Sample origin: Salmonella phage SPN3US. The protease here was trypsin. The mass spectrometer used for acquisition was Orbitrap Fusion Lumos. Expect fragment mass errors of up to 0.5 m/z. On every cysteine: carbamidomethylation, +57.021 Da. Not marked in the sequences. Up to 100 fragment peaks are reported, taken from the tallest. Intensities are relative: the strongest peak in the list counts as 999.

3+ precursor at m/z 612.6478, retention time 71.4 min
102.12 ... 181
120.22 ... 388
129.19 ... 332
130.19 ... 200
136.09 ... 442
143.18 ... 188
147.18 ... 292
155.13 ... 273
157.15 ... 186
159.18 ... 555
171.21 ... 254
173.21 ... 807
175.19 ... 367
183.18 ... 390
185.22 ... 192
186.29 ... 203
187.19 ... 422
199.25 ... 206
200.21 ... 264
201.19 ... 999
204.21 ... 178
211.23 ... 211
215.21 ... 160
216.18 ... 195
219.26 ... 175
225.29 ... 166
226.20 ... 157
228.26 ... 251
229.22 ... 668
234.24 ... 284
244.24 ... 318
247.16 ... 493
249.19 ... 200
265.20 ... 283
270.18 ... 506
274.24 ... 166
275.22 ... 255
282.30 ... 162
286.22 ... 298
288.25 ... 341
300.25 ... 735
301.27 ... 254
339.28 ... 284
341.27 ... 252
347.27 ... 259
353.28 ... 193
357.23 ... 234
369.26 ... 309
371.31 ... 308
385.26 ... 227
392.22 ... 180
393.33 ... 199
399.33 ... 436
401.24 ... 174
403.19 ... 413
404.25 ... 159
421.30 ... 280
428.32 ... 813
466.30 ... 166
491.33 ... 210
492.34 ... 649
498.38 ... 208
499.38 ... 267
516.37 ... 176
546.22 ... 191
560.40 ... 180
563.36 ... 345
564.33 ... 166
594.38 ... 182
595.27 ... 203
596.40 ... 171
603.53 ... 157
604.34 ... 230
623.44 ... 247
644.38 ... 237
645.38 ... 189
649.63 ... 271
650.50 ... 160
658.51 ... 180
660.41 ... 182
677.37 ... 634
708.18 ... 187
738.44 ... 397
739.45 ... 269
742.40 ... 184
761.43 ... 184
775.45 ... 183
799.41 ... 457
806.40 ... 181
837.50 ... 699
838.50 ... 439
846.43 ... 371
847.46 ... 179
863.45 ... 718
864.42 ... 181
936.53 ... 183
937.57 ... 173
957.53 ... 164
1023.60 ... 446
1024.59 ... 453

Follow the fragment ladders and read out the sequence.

The precursor at m/z 612.6478, charge 3+, has a neutral mass of 1834.922 Da.

y series read C-terminus first; origin at water plus a proton (19.018):
y1 175.19: +156.17 = R
y2 274.24: +99.05 = V
y3 421.30: +147.06 = a mass that would fit F, or M(+15.99)
y4 492.34: +71.04 = A
y5 563.36: +71.02 = A
y6 677.37: +114.01 = N
y7 806.40: +129.03 = E
y8 863.45: +57.05 = G
Difference between MH+ and the last y ion: 972.48 = a gap, not read here

Take a proton (1.007) as the start and read the b series from the N-terminus:
b2 229.22: +228.21 = a mass that would fit D + L/I, or E + V, or M + P, or N + N
b3 300.25: +71.03 = A
b4 399.33: +99.08 = V
b5 498.38: +99.05 = V

Joining the ladders at b 498.38 and y 863.45: 475.11 = a gap, not read here

That gives [228.21 Da]AVV[475.11 Da]GENAA[147.06 Da]VR; these steps do not settle the rest.

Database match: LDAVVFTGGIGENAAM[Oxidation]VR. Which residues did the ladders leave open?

- LD: calculated 228.111, observed 228.21
- FTGGI: calculated 475.243, observed 475.11
- M[Oxidation]: calculated 147.035, observed 147.06
Whole peptide: calculated 1834.925 Da, measured 1834.922.

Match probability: 99%
Peaks accounted for:
a2+ 201.19
b3+ 300.25
y8+ 863.45
b2+ 229.22
y4+ 492.34
y6+ 677.37
b4+ 399.33
imm F 120.22
y1+ 175.19
y5+ 563.36
y3+ 421.30
b2-H2O+ or y3++ 211.23
b5+ 498.38
y1-H2O+ 157.15
y6-NH3+ 660.41
y7+ 806.40
y8+ 13C 864.42
y2+ 274.24
y5+ 13C 564.33
y5++ or b3-H2O+ 282.30